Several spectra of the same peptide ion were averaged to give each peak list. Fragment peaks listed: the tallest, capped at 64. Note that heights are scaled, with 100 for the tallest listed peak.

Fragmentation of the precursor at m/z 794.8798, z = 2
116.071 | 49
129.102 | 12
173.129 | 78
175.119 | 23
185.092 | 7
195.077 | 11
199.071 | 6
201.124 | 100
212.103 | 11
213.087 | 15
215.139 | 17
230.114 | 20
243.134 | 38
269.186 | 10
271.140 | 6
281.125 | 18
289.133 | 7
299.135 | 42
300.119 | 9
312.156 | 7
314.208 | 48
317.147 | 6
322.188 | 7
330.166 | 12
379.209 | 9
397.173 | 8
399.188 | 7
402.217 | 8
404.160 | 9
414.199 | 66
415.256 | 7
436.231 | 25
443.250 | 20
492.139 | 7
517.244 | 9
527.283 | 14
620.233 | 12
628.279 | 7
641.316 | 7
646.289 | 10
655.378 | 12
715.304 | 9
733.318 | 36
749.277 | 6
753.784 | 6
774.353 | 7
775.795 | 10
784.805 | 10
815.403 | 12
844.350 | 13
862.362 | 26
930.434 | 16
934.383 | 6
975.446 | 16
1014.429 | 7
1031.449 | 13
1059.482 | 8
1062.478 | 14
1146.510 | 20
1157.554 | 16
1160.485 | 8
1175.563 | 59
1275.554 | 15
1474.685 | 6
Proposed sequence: SLLESEDC[+57.0215]KLPSNP
Certainty: 0.99
Theoretical neutral mass: 1587.7450 Da | Order not shown by the fragments: S1-L2
Explained peaks: y1 (116.07) | a2 (173.13) | int PS (185.09) | b2 (201.12) | y2-H2O (212.10) | y2-NH3 (213.09) | int LE-CO (215.14) | y2 (230.11) | int LE (243.13) | int C[+57.0215]K (289.13) | y3-H2O (299.14) | y3-NH3 (300.12) | int LES-H2O (312.16) | b3 (314.21) | y3 (317.15) | int LES (330.17) | y4-NH3 (397.17) | int C[+57.0215]KL (402.22) | int DC[+57.0215]K (404.16) | y4 (414.20) | a4 (415.26) | b4 (443.25) | int SEDC[+57.0215] (492.14) | int DC[+57.0215]KL (517.24) | y5 (527.28) | b6-H2O (641.32) | y6 (655.38) | b7 (774.35) | y7 (815.40) | y8 (930.43) | b8 (934.38) | y9 (1059.48) | b9 (1062.48) | y10 (1146.51) | b10-H2O (1157.55) | b10 (1175.56) | y11 (1275.55)

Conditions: Species sampled: Homo sapiens. Fragment ions were generated by HCD.